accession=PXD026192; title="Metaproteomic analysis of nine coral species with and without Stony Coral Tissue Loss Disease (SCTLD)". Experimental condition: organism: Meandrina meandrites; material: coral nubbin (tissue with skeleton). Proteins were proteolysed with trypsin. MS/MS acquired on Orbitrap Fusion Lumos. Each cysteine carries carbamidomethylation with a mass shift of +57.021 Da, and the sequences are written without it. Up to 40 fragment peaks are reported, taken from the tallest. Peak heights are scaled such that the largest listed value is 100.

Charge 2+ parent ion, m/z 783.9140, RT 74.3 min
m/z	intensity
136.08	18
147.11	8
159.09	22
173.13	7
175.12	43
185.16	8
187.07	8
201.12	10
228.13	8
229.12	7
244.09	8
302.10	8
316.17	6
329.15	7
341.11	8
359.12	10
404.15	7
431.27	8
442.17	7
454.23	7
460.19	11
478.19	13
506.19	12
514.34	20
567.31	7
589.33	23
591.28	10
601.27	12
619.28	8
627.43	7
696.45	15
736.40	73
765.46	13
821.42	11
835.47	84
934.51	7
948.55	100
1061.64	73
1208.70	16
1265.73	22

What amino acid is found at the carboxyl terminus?
Arginine, written R.

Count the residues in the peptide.
Residue count: 14.

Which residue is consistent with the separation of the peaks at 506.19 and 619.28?
The two peaks differ by 113.09; this matches leucine or isoleucine (L/I), residue mass 113.08.

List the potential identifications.
N[Deamidated]GEGFLLVFSVIDR
Certainty: 98%
Close rivals: none

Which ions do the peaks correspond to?
948.55 y8; 835.47 y7; 1061.64 y9; 736.40 y6; 175.12 y1; 589.33 y5; 1265.73 y11; 1208.70 y10; 478.19 a5; 506.19 b5; 601.27 b6-H2O; 359.12 b4; 591.28 a6; 201.12 int ID-CO; 244.09 int GEG; 431.27 int GFLL; 619.28 b6; 302.10 b3; 187.07 int GE; 341.11 b4-H2O; 229.12 int ID